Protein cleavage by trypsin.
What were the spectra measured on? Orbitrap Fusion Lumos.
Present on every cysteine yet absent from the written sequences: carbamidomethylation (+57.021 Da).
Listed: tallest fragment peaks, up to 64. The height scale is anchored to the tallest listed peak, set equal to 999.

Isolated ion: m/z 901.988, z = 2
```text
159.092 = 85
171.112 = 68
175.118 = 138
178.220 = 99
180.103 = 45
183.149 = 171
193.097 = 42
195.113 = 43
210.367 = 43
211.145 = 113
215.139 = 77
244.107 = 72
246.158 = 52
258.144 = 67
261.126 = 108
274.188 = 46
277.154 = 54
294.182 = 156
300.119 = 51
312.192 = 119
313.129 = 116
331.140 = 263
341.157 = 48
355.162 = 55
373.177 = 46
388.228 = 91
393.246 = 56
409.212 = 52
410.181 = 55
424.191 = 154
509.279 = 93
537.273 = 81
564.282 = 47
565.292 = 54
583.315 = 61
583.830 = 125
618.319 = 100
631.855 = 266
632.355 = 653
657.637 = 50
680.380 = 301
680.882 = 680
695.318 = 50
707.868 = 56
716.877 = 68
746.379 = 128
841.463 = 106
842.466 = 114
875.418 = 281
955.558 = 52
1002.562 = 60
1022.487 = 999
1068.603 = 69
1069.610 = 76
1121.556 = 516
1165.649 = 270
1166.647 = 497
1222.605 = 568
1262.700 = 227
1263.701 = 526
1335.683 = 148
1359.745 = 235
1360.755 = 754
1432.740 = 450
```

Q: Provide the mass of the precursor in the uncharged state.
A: Take the m/z, subtract 1.00728, multiply what remains by 2, and you get 1801.961 Da.

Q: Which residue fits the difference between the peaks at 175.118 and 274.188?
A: The gap amounts to 99.070; the matching residue is valine (V) at residue mass 99.068.

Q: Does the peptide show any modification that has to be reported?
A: Modifications to report: none.

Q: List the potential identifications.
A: WGSLPPPGGLGGPWVAVR (confident, 99%)

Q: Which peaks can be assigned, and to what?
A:
175.118,y1
274.188,y2
841.463,y8
1068.603,y11
1165.649,y12
1262.700,y13
631.855,y13^2
1359.745,y14
680.380,y14^2
244.107,b2
331.140,b3
313.129,b3-18
159.092,immonium W
842.466,y8 iso1
1069.610,y11 iso1
Another precursor seems to contribute: GISDPLTVFEQTEAAAR, 2+, precursor 902.96. Ions: b2 171.112, y2 246.158, b3 258.144, y4 388.228, y6 618.319, y7 746.379, y8 875.418, y9 1022.487, y10 1121.556, y11 1222.605, y12 1335.683, y13 1432.740